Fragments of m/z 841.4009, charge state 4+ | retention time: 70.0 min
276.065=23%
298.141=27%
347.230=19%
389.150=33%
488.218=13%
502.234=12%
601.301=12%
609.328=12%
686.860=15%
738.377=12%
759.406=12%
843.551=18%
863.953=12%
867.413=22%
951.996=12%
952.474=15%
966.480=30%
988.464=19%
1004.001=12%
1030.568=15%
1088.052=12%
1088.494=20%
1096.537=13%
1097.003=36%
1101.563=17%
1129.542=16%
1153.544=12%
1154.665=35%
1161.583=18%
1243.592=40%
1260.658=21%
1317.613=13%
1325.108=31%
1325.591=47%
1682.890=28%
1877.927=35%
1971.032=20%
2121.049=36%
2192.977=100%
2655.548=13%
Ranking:
* VIDC[+57.0215]LIGTANIGSTHSDHEVNYVEEFDSLK (probable, 90%)
Explained intensity: 47%
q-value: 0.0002
Species: Candida albicans
Neutral mass: 3361.574 Da
Fragment assignments: 347.230: y3, 609.328: y5, 738.377: y6, 867.413: y7, 966.480: y8, 1129.542: y9, 1243.592: y10, 2192.977: y19, 1097.003: y19^2+, 1153.544: y20^2+, 1325.108: y24^2+, 488.218: b4, 601.301: b5, 276.065: internal-DC[+57.0215], 389.150: internal-IDC[+57.0215], 502.234: internal-IDC[+57.0215]L

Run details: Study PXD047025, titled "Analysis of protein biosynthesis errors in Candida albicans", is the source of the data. Taxonomy: Candida albicans. Recorded for this sample: strain: T0; genotype: wild type; material: cells; medium: YPD; time: exponential phase (OD 1.0-1.5). Protein cleavage by trypsin. Spectrometer: Q Exactive.